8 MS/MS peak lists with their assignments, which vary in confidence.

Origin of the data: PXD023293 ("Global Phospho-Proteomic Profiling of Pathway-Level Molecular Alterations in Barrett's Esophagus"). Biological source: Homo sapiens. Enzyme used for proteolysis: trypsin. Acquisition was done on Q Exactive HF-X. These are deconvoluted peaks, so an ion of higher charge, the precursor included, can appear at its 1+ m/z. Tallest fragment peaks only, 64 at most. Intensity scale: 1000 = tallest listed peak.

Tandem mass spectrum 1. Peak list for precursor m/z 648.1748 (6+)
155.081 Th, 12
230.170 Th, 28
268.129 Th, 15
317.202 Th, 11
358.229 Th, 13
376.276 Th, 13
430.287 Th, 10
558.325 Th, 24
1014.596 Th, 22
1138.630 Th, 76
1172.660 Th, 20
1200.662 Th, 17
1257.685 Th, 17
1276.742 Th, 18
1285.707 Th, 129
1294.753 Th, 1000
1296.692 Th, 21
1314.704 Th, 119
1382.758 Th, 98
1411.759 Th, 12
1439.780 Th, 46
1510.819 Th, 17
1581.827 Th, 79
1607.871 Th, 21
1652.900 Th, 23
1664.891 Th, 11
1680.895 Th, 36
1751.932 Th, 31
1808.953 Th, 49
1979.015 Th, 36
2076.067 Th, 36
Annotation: 558.325: y8++, 1172.660: y9+, 1285.707: y10+, 1382.758: y11+, 1439.780: y12+, 1510.819: y13+, 1607.871: y14+, 1664.891: y15+, 1979.015: y19+, 358.229: b2+, 1014.596: b6+, 1200.662: b8+, 1257.685: b9+, 1314.704: b10+, 1411.759: b11+, 1581.827: b13+, 1680.895: b14+, 1751.932: b15+, 1808.953: b16+, 2076.067: b19+, 1296.692: b10-H2O+, 1652.900: a14+, 155.081: internal-GP, 268.129: internal-GPP[+15.9949], 230.170: cleaved tag
Likeliest peptide: [+229.1629]-GAP[+15.9949]GEK[+229.1629]GEGGPP[+15.9949]GVAGPP[+15.9949]GGSGPAGPP[+15.9949]GP[+15.9949]QGVK[+229.1629]GER (more likely than not)

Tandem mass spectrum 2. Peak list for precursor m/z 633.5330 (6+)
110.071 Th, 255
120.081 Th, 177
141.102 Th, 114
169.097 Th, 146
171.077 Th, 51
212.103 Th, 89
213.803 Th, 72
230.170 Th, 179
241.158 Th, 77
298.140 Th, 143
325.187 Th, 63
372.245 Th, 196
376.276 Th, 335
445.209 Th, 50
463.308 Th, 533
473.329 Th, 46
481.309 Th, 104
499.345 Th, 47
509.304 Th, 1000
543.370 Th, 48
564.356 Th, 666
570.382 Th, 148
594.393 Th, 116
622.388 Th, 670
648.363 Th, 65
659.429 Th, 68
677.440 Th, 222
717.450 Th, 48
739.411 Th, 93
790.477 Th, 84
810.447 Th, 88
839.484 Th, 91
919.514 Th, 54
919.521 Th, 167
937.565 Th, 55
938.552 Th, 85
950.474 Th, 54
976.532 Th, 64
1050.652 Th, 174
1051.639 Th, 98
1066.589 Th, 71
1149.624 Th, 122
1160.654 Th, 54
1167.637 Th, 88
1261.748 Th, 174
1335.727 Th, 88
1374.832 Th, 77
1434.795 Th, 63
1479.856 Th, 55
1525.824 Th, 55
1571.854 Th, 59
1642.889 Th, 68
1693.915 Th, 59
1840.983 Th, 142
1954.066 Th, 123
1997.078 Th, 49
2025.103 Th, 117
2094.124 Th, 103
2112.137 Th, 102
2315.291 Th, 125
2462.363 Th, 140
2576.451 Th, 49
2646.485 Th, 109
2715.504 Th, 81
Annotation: 376.276: y1+, 463.308: y2+, 564.356: y3+, 677.440: y4+, 372.245: b2+, 509.304: b3+, 622.388: b4+, 790.477: b6+, 919.521: b7+, 1066.589: b8+, 1167.637: b9+, 1335.727: b11+, 1434.795: b12+, 1571.854: b13+, 1642.889: b14+, 2315.291: b18+, 2462.363: b19+, 2646.485: b21+, 659.429: y4-H2O+, 1149.624: b9-H2O+, 2715.504: b22-H2O+, 481.309: a3+, 594.393: a4+, 141.102: internal-PA-CO, 169.097: internal-PA, 298.140: internal-PAE, 445.209: internal-PAEF, 110.071: Imm-H, 120.081: Imm-F, 230.170: cleaved tag
Likeliest peptide: [+229.1629]-AAHLPAEFTPAVHASLDK[+229.1629]FLASVSTVLTSK[+229.1629] (almost certain)
Calculated monoisotopic mass: 3795.1543 Da | Mass error: +0.0 ppm | Intensity explained: 69% | Protein's organism: Homo sapiens

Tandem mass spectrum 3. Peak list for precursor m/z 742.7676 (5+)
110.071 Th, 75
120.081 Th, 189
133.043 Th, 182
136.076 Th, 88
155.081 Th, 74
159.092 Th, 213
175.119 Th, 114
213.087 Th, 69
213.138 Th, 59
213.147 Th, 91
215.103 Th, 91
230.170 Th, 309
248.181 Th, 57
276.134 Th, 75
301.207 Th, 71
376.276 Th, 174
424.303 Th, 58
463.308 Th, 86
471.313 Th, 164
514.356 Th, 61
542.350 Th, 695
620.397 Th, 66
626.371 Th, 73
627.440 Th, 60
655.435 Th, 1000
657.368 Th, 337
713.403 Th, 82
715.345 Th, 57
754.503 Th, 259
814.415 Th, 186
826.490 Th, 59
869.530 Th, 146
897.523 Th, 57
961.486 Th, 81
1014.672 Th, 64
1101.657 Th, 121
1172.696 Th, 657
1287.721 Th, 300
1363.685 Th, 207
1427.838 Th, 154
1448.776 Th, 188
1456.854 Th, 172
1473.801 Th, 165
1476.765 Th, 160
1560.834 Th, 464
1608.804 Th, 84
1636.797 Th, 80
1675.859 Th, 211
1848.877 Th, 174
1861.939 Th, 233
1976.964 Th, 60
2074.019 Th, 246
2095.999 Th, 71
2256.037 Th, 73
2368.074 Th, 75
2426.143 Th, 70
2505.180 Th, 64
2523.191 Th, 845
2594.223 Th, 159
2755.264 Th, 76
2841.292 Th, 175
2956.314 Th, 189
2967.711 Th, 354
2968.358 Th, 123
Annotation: none made
Likeliest peptide: unknown

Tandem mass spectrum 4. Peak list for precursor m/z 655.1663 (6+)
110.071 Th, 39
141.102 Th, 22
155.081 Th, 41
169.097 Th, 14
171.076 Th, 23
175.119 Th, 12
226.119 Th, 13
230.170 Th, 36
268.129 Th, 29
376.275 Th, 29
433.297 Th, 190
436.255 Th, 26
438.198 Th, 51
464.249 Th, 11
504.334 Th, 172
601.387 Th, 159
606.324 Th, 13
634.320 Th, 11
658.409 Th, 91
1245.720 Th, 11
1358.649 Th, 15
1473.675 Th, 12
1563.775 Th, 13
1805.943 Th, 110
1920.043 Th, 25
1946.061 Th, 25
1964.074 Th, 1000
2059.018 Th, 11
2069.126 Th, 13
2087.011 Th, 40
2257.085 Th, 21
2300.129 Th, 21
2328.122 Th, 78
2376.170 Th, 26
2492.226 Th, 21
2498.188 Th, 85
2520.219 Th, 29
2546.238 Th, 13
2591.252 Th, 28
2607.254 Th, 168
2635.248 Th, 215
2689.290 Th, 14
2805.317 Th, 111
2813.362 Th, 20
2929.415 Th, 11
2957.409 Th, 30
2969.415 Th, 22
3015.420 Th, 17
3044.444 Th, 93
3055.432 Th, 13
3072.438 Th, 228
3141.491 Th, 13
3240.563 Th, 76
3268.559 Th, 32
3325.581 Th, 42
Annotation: 376.275: y1+, 433.297: y2+, 504.334: y3+, 601.387: y4+, 658.409: y5+, 2087.011: b18+, 2257.085: b20+, 2328.122: b21+, 2498.188: b23+, 2635.248: b24+, 2805.317: b26+, 3015.420: b28+, 3072.438: b29+, 3268.559: b31+, 3325.581: b32+, 3055.432: b29-NH3+, 2059.018: a18+, 2300.129: a21+, 2607.254: a24+, 3044.444: a29+, 3240.563: a31+, 141.102: internal-PA-CO, 155.081: internal-GP, 169.097: internal-PA, 171.076: internal-P[+15.9949]G, 226.119: internal-GPA, 268.129: internal-P[+15.9949]GP, 438.198: internal-P[+15.9949]GPP[+15.9949]G, 464.249: internal-PP[+15.9949]GPV, 110.071: Imm-H, 230.170: cleaved tag
Likeliest peptide: [+229.1629]-DGSP[+15.9949]GGK[+229.1629]GDRGENGSP[+15.9949]GAP[+15.9949]GAP[+15.9949]GHP[+15.9949]GPP[+15.9949]GPVGPAGK[+229.1629] (less likely)

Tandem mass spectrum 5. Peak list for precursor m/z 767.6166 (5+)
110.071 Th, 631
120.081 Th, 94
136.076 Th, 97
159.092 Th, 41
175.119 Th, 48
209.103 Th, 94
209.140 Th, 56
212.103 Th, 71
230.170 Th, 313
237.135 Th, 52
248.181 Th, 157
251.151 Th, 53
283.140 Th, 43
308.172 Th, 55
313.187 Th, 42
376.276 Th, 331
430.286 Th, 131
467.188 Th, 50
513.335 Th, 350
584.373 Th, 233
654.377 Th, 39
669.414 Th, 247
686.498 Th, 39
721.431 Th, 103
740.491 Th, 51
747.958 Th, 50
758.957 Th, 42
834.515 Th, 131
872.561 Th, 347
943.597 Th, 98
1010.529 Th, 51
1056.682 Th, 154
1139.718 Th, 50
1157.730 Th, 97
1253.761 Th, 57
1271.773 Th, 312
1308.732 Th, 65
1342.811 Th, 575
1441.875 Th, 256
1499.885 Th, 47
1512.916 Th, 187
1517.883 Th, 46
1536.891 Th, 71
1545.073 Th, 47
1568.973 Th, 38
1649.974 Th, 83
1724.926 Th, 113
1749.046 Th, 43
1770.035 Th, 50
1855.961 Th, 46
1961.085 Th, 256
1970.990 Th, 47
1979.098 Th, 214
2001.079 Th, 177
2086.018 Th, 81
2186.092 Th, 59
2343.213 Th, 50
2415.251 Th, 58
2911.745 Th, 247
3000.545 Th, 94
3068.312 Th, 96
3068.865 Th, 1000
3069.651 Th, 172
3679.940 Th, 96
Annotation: none made
Likeliest peptide: none found

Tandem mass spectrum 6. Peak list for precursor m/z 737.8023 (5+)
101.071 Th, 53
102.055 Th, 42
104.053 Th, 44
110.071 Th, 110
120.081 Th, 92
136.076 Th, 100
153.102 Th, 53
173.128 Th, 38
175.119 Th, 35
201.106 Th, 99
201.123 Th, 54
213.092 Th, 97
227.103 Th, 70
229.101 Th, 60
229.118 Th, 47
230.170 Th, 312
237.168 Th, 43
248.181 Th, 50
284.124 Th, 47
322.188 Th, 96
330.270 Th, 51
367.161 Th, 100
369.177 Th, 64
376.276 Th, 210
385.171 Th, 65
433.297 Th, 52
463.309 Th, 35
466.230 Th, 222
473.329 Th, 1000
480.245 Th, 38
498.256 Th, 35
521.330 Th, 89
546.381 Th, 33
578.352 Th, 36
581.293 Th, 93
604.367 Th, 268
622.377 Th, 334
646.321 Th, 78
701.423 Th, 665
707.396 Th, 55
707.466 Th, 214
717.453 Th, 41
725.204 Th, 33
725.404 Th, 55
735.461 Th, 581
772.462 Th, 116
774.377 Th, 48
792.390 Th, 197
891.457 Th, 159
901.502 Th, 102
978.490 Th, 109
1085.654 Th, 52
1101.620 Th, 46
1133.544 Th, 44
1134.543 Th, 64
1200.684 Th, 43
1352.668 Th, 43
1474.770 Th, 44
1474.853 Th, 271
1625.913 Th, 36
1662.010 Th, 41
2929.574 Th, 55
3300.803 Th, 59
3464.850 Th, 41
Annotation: 376.276: y1+, 473.329: y2+, 237.168: y2++, 604.367: y3+, 701.423: y4+, 772.462: y5+, 901.502: y6+, 1101.620: y8+, 521.330: b2+, 622.377: b3+, 735.461: b4+, 1085.654: b8+, 1200.684: b9+, 1625.913: b13+, 717.453: b4-H2O+, 330.270: a1+, 707.466: a4+, 173.128: internal-SL-CO, 201.106: internal-PM-CO, 201.123: internal-SL, 227.103: internal-PE, 229.101: internal-PM, 229.118: internal-VE, 284.124: internal-PEG, 369.177: internal-PGVD, 385.171: internal-PEGT, 466.230: internal-PPGVD, 498.256: internal-PEGTL, 101.071: Imm-Q, 102.055: Imm-E, 104.053: Imm-M, 136.076: Imm-Y, 230.170: cleaved tag
Likeliest peptide: K[+229.1629]YTLPPGVDPTQVSSSLSPEGTLTVEAPMPK[+229.1629] (more likely than not); alternatively [+229.1629]-KYTLPPGVDPTQVSSSLSPEGTLTVEAPMPK[+229.1629] (less likely)
Localization is not certain.
Protein's organism: Homo sapiens

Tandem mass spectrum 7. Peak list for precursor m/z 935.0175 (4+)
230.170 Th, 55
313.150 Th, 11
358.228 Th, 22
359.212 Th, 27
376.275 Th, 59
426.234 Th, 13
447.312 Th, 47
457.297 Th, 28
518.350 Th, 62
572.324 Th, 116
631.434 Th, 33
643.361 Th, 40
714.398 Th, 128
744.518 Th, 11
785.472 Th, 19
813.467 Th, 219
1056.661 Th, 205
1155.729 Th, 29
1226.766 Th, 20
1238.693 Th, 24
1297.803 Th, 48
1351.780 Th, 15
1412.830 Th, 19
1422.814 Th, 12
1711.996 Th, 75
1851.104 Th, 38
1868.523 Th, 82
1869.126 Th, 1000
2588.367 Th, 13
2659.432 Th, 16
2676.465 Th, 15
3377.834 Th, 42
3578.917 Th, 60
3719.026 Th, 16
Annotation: 376.275: y1+, 359.212: b1+, 230.170: cleaved tag
Likeliest peptide: [+229.1629]-EPQVYTLPPSREEMTK[+229.1629]NQVSLTC[+57.0215]LVK[+229.1629] isolated at M+2 (about even)

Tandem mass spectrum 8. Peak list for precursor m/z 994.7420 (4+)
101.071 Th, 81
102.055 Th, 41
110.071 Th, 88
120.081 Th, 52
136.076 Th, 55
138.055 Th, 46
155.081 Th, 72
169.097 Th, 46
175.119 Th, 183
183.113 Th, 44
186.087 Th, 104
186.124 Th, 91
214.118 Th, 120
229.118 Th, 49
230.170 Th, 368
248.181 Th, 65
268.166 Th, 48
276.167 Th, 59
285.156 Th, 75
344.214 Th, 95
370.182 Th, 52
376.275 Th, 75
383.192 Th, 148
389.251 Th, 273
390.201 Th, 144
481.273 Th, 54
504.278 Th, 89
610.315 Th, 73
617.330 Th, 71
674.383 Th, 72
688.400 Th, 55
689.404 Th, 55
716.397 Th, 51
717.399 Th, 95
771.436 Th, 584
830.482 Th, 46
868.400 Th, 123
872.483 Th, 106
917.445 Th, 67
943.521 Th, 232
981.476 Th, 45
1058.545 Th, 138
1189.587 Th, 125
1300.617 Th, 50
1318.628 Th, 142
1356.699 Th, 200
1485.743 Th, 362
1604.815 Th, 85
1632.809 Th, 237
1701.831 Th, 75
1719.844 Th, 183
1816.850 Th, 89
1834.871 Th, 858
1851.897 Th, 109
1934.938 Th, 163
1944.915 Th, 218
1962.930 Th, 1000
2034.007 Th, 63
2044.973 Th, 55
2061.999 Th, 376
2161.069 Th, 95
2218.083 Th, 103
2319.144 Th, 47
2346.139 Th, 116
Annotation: 175.119: y1+, 276.167: y2+, 389.251: y3+, 504.278: y4+, 674.383: y6+, 771.436: y7+, 872.483: y8+, 943.521: y9+, 1058.545: y10+, 1189.587: y11+, 1318.628: y12+, 344.214: b1+, 481.273: b2+, 610.315: b3+, 370.182: b4++, 868.400: b5+, 1356.699: b7+, 1485.743: b8+, 1632.809: b9+, 1719.844: b10+, 917.445: b11++, 981.476: b12++, 186.124: y3-H2O++, 1300.617: y12-H2O+, 1701.831: b10-H2O+, 1944.915: b12-NH3+, 1604.815: a9+, 155.081: internal-PG, 186.087: internal-GQ, 229.118: internal-VE, 268.166: internal-PGI, 285.156: internal-VGQ, 383.192: internal-PGID, 101.071: Imm-Q, 102.055: Imm-E, 110.071: Imm-H, 120.081: Imm-F, 230.170: cleaved tag
Likeliest peptide: [+229.1629]-NHEEEMK[+229.1629]EFSNQVVGQVN[+0.9840]VEMDATPGIDLTR (less likely); alternatively [+229.1629]-NHEEEMK[+229.1629]EFSNQVVGQ[+0.9840]VNVEMDATPGIDLTR (less likely); alternatively [+229.1629]-NHEEEMK[+229.1629]EFSN[+0.9840]QVVGQVNVEMDATPGIDLTR (less likely); alternatively [+229.1629]-NHEEEMK[+229.1629]EFSNQ[+0.9840]VVGQVNVEMDATPGIDLTR (less likely)
Localization is not certain.